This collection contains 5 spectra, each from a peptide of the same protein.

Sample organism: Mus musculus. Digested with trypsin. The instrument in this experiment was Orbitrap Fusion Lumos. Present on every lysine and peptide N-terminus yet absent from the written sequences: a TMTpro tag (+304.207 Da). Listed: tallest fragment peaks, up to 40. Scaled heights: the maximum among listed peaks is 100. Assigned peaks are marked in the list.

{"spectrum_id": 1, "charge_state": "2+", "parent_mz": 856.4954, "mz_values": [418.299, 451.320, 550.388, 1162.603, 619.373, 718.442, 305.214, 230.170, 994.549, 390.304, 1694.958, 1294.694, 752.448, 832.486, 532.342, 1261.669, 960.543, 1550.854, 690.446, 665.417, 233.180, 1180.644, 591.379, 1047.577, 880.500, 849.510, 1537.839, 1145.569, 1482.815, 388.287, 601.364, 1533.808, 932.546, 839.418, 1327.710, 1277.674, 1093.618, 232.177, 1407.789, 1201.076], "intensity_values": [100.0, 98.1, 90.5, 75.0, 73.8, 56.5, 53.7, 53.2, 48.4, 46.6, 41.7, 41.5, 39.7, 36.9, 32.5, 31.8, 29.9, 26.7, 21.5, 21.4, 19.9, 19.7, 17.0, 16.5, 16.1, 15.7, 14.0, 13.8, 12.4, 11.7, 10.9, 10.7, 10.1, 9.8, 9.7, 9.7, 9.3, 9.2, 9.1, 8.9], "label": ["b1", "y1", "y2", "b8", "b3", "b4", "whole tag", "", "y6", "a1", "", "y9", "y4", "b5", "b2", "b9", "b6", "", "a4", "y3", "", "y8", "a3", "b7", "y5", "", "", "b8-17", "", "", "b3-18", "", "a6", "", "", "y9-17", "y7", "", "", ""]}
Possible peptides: {"INSVNQSDVK": "99%"}

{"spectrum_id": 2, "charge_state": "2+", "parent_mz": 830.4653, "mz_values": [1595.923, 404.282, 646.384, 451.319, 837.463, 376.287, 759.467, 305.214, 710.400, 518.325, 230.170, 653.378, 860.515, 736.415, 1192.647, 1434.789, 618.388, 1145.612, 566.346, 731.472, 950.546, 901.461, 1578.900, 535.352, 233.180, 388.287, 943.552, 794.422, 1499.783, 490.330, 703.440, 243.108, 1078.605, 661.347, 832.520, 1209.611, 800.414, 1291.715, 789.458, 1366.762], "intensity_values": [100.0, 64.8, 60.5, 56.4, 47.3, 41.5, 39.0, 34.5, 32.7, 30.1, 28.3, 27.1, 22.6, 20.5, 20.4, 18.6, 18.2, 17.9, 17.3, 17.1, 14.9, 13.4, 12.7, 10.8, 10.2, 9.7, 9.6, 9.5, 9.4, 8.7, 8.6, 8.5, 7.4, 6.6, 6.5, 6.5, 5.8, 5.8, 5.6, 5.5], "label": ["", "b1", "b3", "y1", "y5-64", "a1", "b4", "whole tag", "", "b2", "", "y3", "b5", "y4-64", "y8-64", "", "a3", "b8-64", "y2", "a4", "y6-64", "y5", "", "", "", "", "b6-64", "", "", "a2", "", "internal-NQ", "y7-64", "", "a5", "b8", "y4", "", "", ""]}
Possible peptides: {"VNQITM(+15.99)SDK": "99%"}

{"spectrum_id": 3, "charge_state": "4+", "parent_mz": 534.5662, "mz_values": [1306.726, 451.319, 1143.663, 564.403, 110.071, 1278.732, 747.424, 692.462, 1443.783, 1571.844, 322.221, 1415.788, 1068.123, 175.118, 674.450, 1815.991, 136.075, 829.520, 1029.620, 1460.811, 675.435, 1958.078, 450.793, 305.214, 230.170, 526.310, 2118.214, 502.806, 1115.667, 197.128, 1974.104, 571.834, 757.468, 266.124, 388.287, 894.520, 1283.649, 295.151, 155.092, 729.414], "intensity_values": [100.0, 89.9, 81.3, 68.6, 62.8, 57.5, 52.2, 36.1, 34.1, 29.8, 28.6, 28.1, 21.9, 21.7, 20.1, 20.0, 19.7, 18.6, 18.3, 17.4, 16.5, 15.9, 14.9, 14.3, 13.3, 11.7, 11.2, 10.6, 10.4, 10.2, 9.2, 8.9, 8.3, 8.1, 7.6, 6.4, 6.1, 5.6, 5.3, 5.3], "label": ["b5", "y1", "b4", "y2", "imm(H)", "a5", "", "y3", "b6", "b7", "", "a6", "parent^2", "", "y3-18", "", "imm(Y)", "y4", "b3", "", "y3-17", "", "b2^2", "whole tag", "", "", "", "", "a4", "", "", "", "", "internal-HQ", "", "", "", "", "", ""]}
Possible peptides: {"YKENYHQIK": "99%"}

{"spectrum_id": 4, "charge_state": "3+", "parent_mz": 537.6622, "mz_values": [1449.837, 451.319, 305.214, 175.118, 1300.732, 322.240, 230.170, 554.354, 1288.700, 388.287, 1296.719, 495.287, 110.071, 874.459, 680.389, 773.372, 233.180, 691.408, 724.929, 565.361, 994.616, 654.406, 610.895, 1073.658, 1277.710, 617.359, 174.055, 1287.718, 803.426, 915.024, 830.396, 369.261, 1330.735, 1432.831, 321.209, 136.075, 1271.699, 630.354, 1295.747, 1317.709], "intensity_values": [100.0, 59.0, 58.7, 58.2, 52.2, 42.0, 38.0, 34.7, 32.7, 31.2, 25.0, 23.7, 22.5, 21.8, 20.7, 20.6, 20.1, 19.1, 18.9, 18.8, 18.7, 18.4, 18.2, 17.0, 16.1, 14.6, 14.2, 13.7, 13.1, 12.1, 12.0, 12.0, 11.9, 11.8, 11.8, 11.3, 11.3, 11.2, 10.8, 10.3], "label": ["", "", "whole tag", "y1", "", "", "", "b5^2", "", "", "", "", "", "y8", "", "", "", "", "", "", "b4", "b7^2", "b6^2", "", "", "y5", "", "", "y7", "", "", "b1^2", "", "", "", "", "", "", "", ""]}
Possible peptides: {"KAGEILSER": "99%"}

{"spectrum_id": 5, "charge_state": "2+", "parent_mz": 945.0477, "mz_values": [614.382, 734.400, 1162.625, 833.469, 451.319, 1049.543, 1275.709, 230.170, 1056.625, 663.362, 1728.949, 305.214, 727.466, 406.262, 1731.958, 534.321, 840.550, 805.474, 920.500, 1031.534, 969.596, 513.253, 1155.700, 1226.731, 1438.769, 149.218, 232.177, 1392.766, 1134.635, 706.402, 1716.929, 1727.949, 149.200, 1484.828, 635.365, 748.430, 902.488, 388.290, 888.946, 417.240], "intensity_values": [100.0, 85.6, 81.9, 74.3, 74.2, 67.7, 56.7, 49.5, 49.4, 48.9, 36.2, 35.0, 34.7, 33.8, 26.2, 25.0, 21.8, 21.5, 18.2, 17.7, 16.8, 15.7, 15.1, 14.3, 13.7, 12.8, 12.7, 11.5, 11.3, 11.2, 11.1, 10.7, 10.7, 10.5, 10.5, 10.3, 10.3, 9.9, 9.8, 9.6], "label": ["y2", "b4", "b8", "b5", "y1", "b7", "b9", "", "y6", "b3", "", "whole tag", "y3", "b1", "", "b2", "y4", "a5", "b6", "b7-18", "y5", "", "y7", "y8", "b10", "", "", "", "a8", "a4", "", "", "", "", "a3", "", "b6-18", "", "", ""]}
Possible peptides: {"TQEAVSELIYK": "99%"}

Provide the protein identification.
Nebulin (Neb, A0A571BF58).